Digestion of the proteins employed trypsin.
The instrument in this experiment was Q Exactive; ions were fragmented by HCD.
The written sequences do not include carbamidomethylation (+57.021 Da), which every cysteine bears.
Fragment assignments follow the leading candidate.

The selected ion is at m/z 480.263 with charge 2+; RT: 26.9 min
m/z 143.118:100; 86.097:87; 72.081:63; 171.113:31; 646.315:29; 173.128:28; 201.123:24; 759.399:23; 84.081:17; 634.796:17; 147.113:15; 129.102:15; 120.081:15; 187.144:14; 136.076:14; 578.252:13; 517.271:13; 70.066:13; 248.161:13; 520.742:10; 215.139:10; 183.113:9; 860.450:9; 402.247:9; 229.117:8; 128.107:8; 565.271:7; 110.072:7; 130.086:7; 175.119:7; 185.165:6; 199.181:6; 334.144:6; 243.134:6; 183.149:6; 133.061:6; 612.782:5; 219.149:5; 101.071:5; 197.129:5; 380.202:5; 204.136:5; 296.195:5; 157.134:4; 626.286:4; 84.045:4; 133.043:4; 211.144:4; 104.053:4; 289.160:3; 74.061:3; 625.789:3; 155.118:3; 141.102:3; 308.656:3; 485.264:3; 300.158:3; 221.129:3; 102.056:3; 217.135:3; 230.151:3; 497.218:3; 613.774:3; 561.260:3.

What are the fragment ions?
175.119 y1
289.160 y2
402.247 y3
517.271 y4
646.315 y5
759.399 y6
380.202 y6^2
860.450 y7
201.123 b2
183.113 b2-18
296.195 b3-18
173.128 a2
187.144 int(TI-28)
197.129 int(TI-18)
215.139 int(TI)
229.117 int(DL)
243.134 int(IE)
72.081 imm V
74.061 imm T
84.045 imm E-18
86.097 imm L/I
102.056 imm E

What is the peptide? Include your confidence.
  VTIEDLNR (secure)

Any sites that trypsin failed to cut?
Missed cleavages: none.

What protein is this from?
Peptidase M16C associated domain-containing protein (PSYICH_LOCUS8755, A0A9P0CYU9), residues 958 to 965.